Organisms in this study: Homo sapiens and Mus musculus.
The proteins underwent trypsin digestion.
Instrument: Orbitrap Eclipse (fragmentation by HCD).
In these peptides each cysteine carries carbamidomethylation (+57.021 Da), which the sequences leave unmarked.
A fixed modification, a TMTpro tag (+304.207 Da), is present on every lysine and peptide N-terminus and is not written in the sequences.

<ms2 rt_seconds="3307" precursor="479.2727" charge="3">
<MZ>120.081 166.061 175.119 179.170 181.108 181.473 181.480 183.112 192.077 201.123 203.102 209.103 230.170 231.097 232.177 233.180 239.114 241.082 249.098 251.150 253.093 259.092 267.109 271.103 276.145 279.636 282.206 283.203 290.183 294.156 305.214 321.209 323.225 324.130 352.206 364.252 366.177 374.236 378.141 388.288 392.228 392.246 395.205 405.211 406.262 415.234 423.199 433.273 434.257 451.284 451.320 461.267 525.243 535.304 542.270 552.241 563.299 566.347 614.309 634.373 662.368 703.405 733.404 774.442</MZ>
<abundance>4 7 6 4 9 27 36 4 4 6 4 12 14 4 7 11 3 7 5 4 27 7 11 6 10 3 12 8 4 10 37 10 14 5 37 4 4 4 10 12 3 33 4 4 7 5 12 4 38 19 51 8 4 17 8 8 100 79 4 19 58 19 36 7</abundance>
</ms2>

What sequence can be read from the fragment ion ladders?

At charge 3+, a precursor m/z of 479.2727 gives a neutral mass of 1434.796 Da.

y fragments, read from the C-terminus, starting with one water and one proton (19.018):
y1 451.320: +432.302 = K(+304.21)
y2 566.347: +115.027 = D
y3 703.405: +137.058 = H
y4 774.442: +71.037 = A
From the final y ion to the full peptide (MH+): 661.36 = an unassigned stretch

b series (read from the N-terminus; start 1.007, a proton):
b1 434.257: +433.250 = E with the terminal +304.21
b2 563.299: +129.042 = E
b3 662.368: +99.069 = V
b4 733.404: +71.036 = A
From the final b ion to the whole peptide (MH+ minus water): 684.39 = an unassigned stretch

Matched peptide: EEVAHDK. Calculated mass: 1434.796 Da.

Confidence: 99%
Identified fragments:
mz,ion
563.299,b2
566.347,y2
662.368,b3
451.320,y1
434.257,b1
352.206,y3^2
305.214,whole tag
733.404,b4
253.093,internal HD
634.373,a3
703.405,y3
535.304,a2
423.199,internal VAHD
209.103,internal AH
181.108,internal AH-CO
774.442,y4
406.262,a1
324.130,internal AHD